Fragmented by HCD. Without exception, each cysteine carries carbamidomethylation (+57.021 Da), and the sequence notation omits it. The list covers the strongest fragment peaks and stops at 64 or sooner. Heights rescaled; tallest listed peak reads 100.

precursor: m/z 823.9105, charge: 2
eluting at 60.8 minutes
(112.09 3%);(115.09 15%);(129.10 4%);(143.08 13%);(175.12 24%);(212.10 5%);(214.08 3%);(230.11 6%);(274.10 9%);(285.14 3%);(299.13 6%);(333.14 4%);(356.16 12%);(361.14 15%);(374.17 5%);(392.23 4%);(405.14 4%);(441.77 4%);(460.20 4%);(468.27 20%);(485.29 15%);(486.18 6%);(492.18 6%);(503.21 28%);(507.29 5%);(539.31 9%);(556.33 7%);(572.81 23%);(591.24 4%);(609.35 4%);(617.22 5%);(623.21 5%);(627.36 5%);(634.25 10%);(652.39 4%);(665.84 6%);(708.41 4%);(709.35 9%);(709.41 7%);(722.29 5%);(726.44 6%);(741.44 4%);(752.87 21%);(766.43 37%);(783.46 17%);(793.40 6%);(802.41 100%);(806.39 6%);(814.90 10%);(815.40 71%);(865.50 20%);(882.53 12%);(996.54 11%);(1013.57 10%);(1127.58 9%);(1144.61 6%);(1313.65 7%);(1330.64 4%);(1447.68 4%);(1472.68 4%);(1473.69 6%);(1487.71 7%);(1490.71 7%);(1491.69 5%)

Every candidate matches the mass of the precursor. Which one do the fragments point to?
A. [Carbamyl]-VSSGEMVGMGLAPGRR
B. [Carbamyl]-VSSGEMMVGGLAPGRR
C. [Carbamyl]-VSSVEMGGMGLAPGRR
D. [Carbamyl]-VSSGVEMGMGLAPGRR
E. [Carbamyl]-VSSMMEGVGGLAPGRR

Which one? B, [Carbamyl]-VSSGEMMVGGLAPGRR. Matched fragment ions of the b and y series: 17 for A, 20 for B, 10 for C, 11 for D and 14 for E.

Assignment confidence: 99%
Fragment matches: 112.09 (imm(R-NH3)); 115.09 (a1); 143.08 (b1); 175.12 (y1); 212.10 (b2-H2O); 230.11 (b2); 274.10 (SGE internal); 299.13 (b3-H2O); 356.16 (b4-H2O); 361.14 (SSGE internal); 374.17 (b4); 392.23 (y8^2); 405.14 (SGEM internal); 441.77 (y9^2); 468.27 (y4-NH3); 485.29 (y4); 503.21 (b5); 507.29 (y10^2); 539.31 (y5-NH3); 556.33 (y5); 572.81 (y11^2); 634.25 (b6); 652.39 (y6-NH3); 665.84 (y13^2); 709.35 (y14^2); 709.41 (y7-NH3); 726.44 (y7); 752.87 (y15^2); 766.43 (y8-NH3); 783.46 (y8); 814.90 (parent-H2O^2); 815.40 (parent-NH3^2); 865.50 (y9-NH3); 882.53 (y9); 996.54 (y10-NH3); 1013.57 (y10); 1127.58 (y11-NH3); 1144.61 (y11); 1313.65 (y13-NH3); 1487.71 (y15-NH3)